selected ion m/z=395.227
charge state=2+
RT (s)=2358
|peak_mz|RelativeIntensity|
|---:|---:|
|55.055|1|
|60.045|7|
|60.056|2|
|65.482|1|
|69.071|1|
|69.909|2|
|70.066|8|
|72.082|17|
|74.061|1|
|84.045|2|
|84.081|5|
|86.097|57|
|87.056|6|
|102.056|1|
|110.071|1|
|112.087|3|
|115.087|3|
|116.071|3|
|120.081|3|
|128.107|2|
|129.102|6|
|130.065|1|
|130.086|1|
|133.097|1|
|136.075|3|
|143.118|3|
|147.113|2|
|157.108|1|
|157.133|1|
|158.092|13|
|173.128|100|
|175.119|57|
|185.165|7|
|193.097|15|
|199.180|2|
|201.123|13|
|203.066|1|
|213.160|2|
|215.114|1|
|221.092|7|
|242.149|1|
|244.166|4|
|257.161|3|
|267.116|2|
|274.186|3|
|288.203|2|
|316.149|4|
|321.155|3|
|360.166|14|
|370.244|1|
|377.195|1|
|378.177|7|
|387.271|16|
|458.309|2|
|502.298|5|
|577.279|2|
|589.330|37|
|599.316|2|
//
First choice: SLSDLVR
Match probability: 99%
Molecular formula: C33H60N10O12
Intensity explained: 73%
Bonds covered: 5 of 6
Observed mass: 788.439 Da
Assigned peaks:
- a1, 60.05
- Imm-V, 72.08
- Imm-L/I, 86.10
- Imm-R-NH3, 112.09
- y1-H2O, 157.11
- y1-NH3, 158.09
- a2, 173.13
- y1, 175.12
- LV-CO internal, 185.17
- b2, 201.12
- SD internal, 203.07
- LV internal, 213.16
- y2-NH3, 257.16
- y2, 274.19
- LSD internal, 316.15
- y3-NH3, 370.24
- y3, 387.27
- y4, 502.30
- y5, 589.33

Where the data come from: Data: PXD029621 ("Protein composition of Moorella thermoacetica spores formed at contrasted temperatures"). This sample is of Moorella thermoacetica ATCC 39073 origin. Spores lysed by bead beating, proteins given a short SDS-PAGE migration and in-gel trypsin digestion; nanoLC C18 75-min gradient on a Q Exactive Plus, data-dependent HCD, label-free spectral counting. Experimental condition: strain: ATCC 39073; material: spores; treatment: sporulation at 55 °C; medium: meat liver agar; extract: total spore protein extract. The peptides come from proteins digested with trypsin. The spectra come from Exactive Plus, and fragmentation was by HCD.